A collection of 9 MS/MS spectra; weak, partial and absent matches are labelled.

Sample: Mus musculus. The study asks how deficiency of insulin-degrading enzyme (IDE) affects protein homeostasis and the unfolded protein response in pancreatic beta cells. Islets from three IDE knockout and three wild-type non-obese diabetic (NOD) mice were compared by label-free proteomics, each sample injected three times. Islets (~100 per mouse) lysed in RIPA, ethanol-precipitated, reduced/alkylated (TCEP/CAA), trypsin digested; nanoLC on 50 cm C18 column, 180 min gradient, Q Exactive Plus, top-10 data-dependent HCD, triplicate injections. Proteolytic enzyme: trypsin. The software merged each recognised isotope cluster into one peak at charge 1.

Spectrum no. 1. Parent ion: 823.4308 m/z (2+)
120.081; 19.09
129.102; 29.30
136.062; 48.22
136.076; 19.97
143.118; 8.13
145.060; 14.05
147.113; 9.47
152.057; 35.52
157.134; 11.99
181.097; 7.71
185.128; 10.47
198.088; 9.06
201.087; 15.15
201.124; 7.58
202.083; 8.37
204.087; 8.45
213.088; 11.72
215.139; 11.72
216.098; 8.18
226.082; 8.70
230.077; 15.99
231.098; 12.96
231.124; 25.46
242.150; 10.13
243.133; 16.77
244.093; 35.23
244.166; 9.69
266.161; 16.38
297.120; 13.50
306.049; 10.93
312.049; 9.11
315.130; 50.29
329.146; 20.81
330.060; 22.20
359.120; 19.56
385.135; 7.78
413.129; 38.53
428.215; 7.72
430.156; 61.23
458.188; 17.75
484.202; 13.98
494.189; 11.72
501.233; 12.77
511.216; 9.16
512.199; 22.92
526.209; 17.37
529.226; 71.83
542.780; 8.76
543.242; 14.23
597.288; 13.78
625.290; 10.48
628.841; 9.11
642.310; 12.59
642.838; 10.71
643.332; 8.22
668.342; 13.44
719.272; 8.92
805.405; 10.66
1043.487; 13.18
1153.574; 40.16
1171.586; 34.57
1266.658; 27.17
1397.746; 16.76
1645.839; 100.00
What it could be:
#1 KHLEINPDHSIIET | 65%
Identified fragments: b2 266.16; b9(2+) 542.78; b10 1171.59; b11(2+) 642.84; b12 1397.75; y2-18 231.10; b10-18 1153.57; b11-18 1266.66

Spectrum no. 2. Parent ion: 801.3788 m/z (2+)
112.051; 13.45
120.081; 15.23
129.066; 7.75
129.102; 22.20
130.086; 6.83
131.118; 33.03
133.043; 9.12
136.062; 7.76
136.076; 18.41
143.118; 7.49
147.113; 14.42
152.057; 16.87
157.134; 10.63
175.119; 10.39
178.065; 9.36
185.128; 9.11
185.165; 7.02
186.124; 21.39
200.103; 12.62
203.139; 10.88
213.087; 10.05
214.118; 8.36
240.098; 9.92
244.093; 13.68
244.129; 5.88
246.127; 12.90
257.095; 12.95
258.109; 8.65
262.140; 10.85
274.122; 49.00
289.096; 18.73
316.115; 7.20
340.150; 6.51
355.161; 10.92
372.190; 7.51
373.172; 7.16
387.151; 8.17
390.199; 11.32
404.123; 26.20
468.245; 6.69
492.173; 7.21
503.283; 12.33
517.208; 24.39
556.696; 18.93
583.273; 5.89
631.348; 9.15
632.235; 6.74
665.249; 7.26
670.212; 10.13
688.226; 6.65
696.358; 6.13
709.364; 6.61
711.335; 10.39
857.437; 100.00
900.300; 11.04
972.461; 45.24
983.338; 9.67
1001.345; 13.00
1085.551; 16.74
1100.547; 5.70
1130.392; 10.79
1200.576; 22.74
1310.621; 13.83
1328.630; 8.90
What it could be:
#1 IC(cam)QDIDPEQLQDK | 99%
Modified residues: carbamidomethylation on C2
Theoretical neutral mass: 1600.7403 Da
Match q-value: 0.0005
Cleavage: one end was not made by the enzyme
Identified fragments: y1 147.11; y2 262.14; y3 390.20; y4 503.28; y5 631.35; y7 857.44; y8 972.46; y9 1085.55; y10 1200.58; y11 1328.63; b2 274.12; b4 517.21; y1-18 129.10; y1-17 130.09; y2-18 244.13; y3-18 372.19; y3-17 373.17; y11-18 1310.62; a2 246.13; internal DP 213.09; internal EQ-18 240.10; internal QD 244.09; internal EQ 258.11; internal C(cam)Q 289.10; internal PEQ 355.16; internal C(cam)QD 404.12; internal PEQL 468.25; internal PEQLQD 711.34; immonium C(cam) 133.04

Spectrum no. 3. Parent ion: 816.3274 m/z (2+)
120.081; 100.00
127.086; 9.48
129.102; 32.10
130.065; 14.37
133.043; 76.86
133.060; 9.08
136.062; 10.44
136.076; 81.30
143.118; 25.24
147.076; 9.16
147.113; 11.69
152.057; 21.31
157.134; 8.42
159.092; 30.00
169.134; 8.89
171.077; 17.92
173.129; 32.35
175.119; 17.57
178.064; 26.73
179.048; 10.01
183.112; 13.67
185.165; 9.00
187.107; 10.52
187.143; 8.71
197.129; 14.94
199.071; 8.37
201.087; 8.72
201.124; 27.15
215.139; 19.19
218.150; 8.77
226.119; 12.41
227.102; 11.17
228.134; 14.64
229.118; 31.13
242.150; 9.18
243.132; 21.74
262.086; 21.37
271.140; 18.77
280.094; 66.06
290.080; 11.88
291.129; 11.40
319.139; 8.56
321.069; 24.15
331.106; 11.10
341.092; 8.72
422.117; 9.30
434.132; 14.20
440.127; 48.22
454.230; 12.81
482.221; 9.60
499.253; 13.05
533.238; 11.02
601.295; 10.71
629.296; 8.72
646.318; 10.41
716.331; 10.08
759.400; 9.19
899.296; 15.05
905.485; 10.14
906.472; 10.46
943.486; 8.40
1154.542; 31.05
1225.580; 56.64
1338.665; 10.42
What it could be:
#1 LDVGNFSWGSEC(cam)C(cam)T | 90%
Modified residues: carbamidomethylation on C12 and carbamidomethylation on C13
Theoretical neutral mass: 1630.6392 Da
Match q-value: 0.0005
Cleavage: one end was not made by the enzyme
Identified fragments: y2 280.09; y3 440.13; y7 899.30; b2 229.12; b5 499.25; b6 646.32; y2-18 262.09; y3-18 422.12; b5-17 482.22; b6-17 629.30; b7-17 716.33; a2 201.12; internal VGN 271.14; internal GNF 319.14; internal GSEC(cam) 434.13; immonium F 120.08; immonium C(cam) 133.04; immonium W 159.09

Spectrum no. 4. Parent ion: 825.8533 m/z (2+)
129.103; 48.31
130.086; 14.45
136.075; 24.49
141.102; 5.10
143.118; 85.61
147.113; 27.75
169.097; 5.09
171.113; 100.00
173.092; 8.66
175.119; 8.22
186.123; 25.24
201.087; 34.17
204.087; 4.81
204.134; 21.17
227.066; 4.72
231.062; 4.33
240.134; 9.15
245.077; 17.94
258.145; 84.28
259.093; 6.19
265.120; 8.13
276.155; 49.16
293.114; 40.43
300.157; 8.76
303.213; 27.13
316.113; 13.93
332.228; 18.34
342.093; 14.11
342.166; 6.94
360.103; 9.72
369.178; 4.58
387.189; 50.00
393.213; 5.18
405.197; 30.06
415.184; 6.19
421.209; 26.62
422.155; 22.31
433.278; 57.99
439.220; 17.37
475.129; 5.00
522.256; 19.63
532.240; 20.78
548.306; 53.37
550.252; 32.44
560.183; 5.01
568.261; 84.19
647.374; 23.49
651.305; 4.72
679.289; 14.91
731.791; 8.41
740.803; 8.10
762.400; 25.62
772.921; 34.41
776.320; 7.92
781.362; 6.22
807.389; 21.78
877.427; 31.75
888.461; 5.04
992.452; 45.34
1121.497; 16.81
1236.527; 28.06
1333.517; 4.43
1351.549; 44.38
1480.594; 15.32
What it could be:
#1 VAEDDEDDDVDTK(cam)K | 75%
Identified fragments: y1 147.11; y2 332.23; y3 433.28; y4 548.31; y5 647.37; y6 762.40; y7 877.43; y7(2+) 439.22; y8 992.45; y9 1121.50; y10 1236.53; y11 1351.55; y12 1480.59; y12(2+) 740.80; y13(2+) 776.32; b2 171.11; b3 300.16; b4 415.18; y1-18 129.10; y1-17 130.09; y12-18(2+) 731.79; a2 143.12; a4 387.19; internal AE-28 173.09; internal AE 201.09; internal ED-18 227.07; internal DD 231.06; internal ED 245.08; internal AED 316.11; internal EDD-18 342.09; internal EDD 360.10; internal DDED 475.13

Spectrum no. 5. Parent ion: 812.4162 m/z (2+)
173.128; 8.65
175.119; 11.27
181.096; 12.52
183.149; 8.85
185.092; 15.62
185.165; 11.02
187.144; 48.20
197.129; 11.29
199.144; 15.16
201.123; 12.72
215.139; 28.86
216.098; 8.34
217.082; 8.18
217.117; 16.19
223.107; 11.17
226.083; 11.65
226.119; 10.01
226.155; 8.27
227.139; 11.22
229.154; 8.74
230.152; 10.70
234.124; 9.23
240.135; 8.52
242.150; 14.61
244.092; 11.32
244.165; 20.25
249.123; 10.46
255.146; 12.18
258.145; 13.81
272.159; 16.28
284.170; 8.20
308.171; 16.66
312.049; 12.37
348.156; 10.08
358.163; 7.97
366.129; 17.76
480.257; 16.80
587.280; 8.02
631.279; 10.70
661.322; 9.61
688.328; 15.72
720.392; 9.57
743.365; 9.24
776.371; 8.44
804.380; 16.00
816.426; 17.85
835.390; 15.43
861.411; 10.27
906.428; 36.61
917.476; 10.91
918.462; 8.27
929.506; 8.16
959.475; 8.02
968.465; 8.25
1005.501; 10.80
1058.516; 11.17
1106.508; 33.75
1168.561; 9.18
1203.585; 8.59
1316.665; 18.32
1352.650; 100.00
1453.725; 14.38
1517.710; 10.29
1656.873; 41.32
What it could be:
#1 (cam)-IHLQLWDTAGQER | 20%
#2 IH(cam)LQLWDTAGQER | 10%
Localization is not certain.
Identified fragments (top candidate): y1 175.12; y6 661.32; y10 1203.59; y11 1316.67; y12 1453.73; b2 308.17

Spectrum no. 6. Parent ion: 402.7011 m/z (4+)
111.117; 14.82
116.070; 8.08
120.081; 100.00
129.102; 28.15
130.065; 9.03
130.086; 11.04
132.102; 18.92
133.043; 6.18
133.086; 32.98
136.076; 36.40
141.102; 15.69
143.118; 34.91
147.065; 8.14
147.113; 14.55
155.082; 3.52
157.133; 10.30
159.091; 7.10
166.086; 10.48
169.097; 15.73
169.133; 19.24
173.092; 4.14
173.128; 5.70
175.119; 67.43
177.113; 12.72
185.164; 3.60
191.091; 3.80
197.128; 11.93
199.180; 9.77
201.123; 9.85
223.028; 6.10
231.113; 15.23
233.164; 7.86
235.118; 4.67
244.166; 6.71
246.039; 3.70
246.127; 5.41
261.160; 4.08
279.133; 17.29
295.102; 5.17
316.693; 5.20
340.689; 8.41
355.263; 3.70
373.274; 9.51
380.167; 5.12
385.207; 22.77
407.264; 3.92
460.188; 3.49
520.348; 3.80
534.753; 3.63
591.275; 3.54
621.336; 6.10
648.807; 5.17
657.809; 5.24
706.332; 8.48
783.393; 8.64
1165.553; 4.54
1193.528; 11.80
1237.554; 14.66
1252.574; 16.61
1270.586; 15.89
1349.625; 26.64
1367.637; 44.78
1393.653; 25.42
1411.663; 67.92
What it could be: none found

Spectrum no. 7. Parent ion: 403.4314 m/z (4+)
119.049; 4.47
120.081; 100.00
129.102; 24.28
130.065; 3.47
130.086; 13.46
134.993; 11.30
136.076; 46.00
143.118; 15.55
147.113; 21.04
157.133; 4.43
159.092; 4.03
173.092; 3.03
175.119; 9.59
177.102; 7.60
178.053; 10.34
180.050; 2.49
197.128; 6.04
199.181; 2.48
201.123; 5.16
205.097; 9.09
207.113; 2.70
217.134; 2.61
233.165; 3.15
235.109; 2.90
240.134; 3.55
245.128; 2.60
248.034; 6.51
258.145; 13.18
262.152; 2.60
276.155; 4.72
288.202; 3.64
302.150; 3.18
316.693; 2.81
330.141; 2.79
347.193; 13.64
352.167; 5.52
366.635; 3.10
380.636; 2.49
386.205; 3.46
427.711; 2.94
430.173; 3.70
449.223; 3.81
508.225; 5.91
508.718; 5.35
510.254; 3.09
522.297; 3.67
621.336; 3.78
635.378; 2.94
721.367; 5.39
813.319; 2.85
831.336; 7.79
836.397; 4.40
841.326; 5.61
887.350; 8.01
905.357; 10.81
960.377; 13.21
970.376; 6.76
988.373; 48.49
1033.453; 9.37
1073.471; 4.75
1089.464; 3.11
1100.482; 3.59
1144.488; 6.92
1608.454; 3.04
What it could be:
#1 FGFPEGSVELYAEK + a calcium ion in place of two protons (+37.947 Da) (site open) | 90%
Identified fragments: y1 147.11; y2 276.16; y3 347.19; y4 510.25; y9 1033.45; b2 205.10; b3 352.17; b4 449.22; b9 988.37; y1-18 129.10; y1-17 130.09; y2-18 258.15; y9-18(2+) 508.23; y9-17(2+) 508.72; y10-18 1144.49; a2 177.10; a9 960.38; internal YA-28 207.11; internal FP-28 217.13; internal YA 235.11; internal FP 245.13; internal GFP 302.15; immonium F 120.08; immonium Y 136.08

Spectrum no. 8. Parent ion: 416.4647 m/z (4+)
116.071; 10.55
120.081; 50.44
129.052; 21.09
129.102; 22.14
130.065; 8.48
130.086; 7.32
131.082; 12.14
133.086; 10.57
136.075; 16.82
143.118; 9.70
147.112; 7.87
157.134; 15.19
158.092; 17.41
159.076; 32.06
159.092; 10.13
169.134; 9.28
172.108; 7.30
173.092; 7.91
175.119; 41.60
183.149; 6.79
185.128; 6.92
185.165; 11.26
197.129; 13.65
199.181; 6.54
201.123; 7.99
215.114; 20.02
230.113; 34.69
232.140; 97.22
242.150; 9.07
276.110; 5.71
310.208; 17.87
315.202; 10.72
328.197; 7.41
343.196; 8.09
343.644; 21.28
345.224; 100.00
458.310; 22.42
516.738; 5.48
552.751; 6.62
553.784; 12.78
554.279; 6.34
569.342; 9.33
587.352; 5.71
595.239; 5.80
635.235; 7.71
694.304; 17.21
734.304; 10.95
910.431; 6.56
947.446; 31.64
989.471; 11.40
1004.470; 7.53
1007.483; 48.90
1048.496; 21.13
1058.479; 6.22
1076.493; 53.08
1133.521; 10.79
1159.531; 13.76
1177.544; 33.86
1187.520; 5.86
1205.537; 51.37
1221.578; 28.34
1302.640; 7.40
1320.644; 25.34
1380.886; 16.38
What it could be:
#1 TGAIVDVPVGEELLGR with a calcium ion in place of two protons (+37.947 Da) (unlocalised) | 90%
Identified fragments: y1 175.12; y2 232.14; y3 345.22; y4 458.31; y5 587.35; y11 1221.58; y12 1320.64; b2 159.08; b3 230.11; b4 343.20; b6 595.24; b7 694.30; b10 947.45; b11 1076.49; b12 1205.54; y1-17 158.09; y2-17 215.11; y3-17 328.20; y5-18 569.34; y12-18 1302.64; b11-18 1058.48; b12-18 1187.52; a2 131.08; a4 315.20; a11 1048.50; a12 1177.54; internal AI-28 157.13; internal VP-28 169.13; internal AI 185.13; internal VP 197.13; internal GAI 242.15

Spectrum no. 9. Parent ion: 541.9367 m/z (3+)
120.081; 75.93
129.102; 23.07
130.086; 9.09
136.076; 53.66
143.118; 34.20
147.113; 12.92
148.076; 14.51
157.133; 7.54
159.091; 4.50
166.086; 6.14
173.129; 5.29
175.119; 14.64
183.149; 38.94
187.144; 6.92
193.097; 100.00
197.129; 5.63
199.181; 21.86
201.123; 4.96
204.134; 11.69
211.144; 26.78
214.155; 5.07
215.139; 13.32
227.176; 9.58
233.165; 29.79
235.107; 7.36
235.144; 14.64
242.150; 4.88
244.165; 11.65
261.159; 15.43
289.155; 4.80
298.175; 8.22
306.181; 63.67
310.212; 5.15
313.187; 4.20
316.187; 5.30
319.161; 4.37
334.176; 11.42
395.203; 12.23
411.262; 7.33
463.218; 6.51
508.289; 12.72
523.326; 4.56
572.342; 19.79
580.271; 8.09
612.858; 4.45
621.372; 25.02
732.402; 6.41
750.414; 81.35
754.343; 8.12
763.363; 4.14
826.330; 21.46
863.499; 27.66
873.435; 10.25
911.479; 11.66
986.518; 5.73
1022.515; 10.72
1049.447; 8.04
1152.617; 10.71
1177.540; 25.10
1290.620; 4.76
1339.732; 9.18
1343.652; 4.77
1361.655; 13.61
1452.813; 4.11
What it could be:
#1 VYALPEDLVEVNPK with a calcium ion in place of two protons (+37.947 Da); the site is not settled | 40%
Identified fragments: y1 147.11; y2 244.17; y10 1177.54; y11 1290.62; y12 1361.66; b3 334.18; b7 826.33; y1-18 129.10; y1-17 130.09; y10-18(2+) 580.27; y12-18 1343.65; a2 235.14; a3 306.18; immonium Y 136.08